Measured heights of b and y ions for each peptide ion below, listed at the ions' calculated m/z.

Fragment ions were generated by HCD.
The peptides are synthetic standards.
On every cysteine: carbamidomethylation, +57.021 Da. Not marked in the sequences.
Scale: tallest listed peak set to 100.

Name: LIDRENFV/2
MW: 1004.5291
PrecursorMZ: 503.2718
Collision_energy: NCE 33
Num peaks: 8
118.086 37 y1
227.175 10 b2
265.155 14 y2
664.341 13 y5
741.389 85 b6
779.368 100 y6
888.457 20 b7
892.452 38 y7

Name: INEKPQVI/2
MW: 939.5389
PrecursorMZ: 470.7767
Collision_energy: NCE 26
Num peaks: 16
132.102 38 y1
228.134 34 b2
231.170 19 y2
355.695 5 b6²⁺
357.177 14 b3
359.229 2 y3
405.229 21 b7²⁺
414.235 5 y7²⁺
456.282 35 y4
485.272 2 b4
582.325 12 b5
584.377 15 y5
710.383 38 b6
713.419 63 y6
809.452 45 b7
827.462 100 y7

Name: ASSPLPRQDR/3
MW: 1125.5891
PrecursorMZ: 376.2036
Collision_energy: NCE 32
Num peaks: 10
159.076 14 b2
175.119 49 y1
290.146 2 y2
336.183 61 y5²⁺
392.725 26 y6²⁺
418.204 5 y3
441.251 100 y7²⁺
484.767 73 y8²⁺
528.283 64 y9²⁺
671.358 4 y5

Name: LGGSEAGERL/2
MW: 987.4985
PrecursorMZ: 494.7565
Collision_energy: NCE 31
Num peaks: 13
132.102 3 y1
171.113 21 b2
228.134 8 b3
288.203 8 y2
315.166 2 b4
417.246 2 y3
474.267 25 y4
545.304 39 y5
674.347 20 y6
761.379 12 y7
818.400 41 y8
857.411 7 b9
875.422 100 y9